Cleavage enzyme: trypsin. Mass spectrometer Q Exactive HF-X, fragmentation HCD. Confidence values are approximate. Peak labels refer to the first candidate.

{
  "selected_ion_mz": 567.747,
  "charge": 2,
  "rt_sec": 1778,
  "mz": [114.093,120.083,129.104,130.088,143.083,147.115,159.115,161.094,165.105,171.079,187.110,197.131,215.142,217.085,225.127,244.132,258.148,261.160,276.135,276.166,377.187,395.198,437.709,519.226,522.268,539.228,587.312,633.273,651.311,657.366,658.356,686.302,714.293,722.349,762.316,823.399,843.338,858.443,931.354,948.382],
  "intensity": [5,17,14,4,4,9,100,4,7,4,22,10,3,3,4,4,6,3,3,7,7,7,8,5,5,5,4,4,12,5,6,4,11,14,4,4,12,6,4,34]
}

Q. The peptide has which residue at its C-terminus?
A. Serine [S].

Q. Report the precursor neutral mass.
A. From (m/z − 1.00728) × 2 we get 1133.479 Da.

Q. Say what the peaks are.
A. 519.226 is y4 | 633.273 is y5 | 762.316 is y6 | 948.382 is y8 | 187.110 is b2 | 244.132 is b3 | 217.085 is y2-H2O | 931.354 is y8-NH3 | 159.115 is a2 | 120.083 is imm. F

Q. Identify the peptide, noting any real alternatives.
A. SVGEENHFES - 99%